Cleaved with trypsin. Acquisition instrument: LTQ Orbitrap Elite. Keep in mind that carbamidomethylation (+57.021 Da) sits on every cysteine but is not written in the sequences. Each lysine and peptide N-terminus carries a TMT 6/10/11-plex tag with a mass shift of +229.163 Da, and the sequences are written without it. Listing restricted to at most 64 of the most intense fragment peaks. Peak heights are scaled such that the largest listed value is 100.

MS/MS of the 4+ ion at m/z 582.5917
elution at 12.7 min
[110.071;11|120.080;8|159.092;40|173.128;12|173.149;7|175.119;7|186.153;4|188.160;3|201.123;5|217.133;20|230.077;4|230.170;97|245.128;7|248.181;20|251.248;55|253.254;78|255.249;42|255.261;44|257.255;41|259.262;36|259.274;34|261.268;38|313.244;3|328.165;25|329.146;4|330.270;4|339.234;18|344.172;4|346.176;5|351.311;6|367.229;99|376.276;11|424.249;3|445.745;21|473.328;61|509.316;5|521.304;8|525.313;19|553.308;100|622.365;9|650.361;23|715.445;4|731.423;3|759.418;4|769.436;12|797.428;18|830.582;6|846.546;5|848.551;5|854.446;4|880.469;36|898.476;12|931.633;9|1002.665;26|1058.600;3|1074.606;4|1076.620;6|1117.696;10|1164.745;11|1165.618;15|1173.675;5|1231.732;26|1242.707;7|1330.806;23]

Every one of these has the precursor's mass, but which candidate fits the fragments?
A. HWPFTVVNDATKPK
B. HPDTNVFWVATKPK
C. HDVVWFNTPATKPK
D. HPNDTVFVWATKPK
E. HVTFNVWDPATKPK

A. b and y ion matches: 14 for A, 6 for B, 6 for C, 6 for D and 6 for E.

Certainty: secure, 99%
Assigned peaks: 110.071 [imm H] | 120.080 [imm F] | 159.092 [imm W] | 173.128 [TV-CO internal] | 201.123 [TV internal] | 217.133 [PF-CO internal] | 230.077 [ND internal] | 230.170 [intact tag] | 245.128 [PF internal] | 328.165 [PFT-H2O internal] | 329.146 [VND internal] | 339.234 [a1] | 346.176 [PFT internal] | 367.229 [b1] | 376.276 [y1] | 473.328 [y2] | 525.313 [a2] | 553.308 [b2] | 622.365 [a3] | 650.361 [b3] | 715.445 [y9 2+] | 769.436 [a4] | 797.428 [b4] | 830.582 [y3] | 880.469 [b5-H2O] | 898.476 [b5] | 931.633 [y4] | 1002.665 [y5] | 1117.696 [y6] | 1231.732 [y7] | 1330.806 [y8]